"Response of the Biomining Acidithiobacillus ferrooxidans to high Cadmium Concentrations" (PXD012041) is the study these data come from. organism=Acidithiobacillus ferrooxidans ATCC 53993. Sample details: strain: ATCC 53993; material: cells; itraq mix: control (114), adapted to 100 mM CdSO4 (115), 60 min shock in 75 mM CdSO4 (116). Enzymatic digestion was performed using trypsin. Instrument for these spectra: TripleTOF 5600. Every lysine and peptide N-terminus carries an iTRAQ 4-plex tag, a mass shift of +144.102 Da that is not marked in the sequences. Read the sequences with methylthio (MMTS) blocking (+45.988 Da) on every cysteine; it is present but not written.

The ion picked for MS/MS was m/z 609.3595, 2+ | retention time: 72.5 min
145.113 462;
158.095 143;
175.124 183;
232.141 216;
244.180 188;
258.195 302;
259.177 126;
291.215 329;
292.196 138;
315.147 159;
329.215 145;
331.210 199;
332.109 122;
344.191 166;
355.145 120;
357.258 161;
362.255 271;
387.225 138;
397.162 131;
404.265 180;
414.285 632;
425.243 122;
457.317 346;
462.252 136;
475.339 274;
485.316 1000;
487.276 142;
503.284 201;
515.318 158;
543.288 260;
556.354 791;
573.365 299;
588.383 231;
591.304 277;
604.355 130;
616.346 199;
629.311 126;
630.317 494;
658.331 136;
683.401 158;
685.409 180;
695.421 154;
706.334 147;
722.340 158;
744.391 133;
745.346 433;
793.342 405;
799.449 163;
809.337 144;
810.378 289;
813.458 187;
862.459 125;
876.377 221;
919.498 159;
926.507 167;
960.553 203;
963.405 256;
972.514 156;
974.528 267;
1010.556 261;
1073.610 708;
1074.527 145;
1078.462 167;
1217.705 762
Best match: IEQDILAK [fairly high]
Elemental formula: C49[13C]6H96N12[15N]2O16; Calculated monoisotopic mass: 1216.7271 Da; Precursor error: -18.6 ppm; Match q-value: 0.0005; Source protein: Hydrogenase maturation factor HypB (hypB, A0A2W1K1I4); Position in protein: 51-58; Species: Acidithiobacillus ferrooxidans; Neutral mass: 1216.704 Da; Residues the ladder does not order: E2-D4
Annotation: 291.215 -> y1, 362.255 -> y2, 475.339 -> y3, 960.553 -> y7, 258.195 -> b1, 630.317 -> b4